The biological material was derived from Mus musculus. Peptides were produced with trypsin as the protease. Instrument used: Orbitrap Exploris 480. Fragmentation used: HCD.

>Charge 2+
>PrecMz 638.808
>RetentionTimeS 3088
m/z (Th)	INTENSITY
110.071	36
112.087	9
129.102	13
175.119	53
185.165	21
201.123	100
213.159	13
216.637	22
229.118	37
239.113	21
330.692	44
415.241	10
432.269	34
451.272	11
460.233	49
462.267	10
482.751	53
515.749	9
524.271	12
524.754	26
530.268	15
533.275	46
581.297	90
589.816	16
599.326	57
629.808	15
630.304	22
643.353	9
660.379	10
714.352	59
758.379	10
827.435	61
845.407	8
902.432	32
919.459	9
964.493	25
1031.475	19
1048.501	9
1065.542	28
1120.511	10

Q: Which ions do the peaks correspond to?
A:
ion	m/z
y1 +R	175.119
y3 +TR	432.269
y5 +ID	660.379
y5++	330.692
y8 +GSD	919.459
y8++	460.233
y9 +E	1048.501
y9++	524.754
y10++ +L	581.297
b2 +DL	229.118
y3-NH3	415.241
y4-NH3	530.268
y5-NH3	643.353
y6-NH3	758.379
y7-NH3	845.407
y8-NH3	902.432
y9-NH3	1031.475
y9-H2O++	515.749
a2	201.123
precursor-H2O++	629.808
immonium R-NH3	112.087

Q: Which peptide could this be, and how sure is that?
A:
#1 DLEGSDIDTRR, 99%
Probably mixed in: VLTHIDHSLSR (2+), giving b2 213.159, y4 462.267, y5 599.326, y6 714.352, y7 827.435, y8 964.493, y9 1065.542